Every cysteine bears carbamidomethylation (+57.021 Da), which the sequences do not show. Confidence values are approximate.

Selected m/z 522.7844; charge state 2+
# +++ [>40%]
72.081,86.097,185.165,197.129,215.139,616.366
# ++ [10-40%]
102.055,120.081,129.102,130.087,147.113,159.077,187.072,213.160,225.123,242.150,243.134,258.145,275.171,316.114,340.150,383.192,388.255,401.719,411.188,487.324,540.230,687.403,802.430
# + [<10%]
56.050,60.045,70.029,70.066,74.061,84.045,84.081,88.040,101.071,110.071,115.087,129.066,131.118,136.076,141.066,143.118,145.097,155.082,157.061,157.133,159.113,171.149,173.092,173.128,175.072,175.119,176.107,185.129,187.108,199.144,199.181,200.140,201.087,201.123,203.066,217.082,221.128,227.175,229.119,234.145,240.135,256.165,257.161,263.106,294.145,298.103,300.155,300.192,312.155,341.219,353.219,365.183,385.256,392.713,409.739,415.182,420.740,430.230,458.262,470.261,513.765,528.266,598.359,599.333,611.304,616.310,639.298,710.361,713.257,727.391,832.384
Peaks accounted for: 147.113 [y1 +K]; 275.171 [y2 +Q]; 388.255 [y3 +L]; 487.324 [y4 +V]; 616.366 [y5 +E]; 687.403 [y6 +A]; 802.430 [y7 +D]; 401.719 [y7(2+)]; 458.262 [y8(2+) +L]; 243.134 [b2 +EL]; 129.102 [y1-H2O]; 130.087 [y1-NH3]; 257.161 [y2-H2O]; 258.145 [y2-NH3]; 598.359 [y5-H2O]; 392.713 [y7-H2O(2+)]; 225.123 [b2-H2O]; 340.150 [b3-H2O]; 411.188 [b4-H2O]; 540.230 [b5-H2O]; 639.298 [b6-H2O]; 102.055 [a1]; 215.139 [a2]; 159.077 [internal DA-CO]; 173.092 [internal AE-CO]; 185.165 [internal VL-CO]; 187.072 [internal DA]; 201.087 [internal AE]; 201.123 [internal LD-CO]; 213.160 [internal VL]; 229.119 [internal LD]; 242.150 [internal LQ]; 298.103 [internal DAE-H2O]; 300.155 [internal LDA]; 316.114 [internal DAE]; 341.219 [internal VLQ]; 415.182 [internal DAEV]; 470.261 [internal EVLQ]; 72.081 [imm V]; 84.045 [imm E-H2O]; 84.081 [imm K-NH3]; 86.097 [imm L/I]; 88.040 [imm D]; 101.071 [imm Q]
Shortlist:
#1 ELDAEVLQK (confidence 99%)
Modifications: none; Formula: C45H77N11O17; Mass error: +4.2 ppm; Intensity explained: 76%; Protein match: Large subunit ribosomal protein L5e (CNAG_02928, J9VMD3); Protein positions: 190-198; Taxon: Cryptococcus neoformans; Stretches of unproven order: none

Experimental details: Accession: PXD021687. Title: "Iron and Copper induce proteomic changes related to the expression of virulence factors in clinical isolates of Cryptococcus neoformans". organism=Cryptococcus neoformans VNI. Recorded for this sample: strain: clinical isolate 2807 (VNI); material: cytoplasmic protein extract of yeast cells; medium: minimal medium. Proteins were digested with trypsin. Instrument | Q Exactive HF.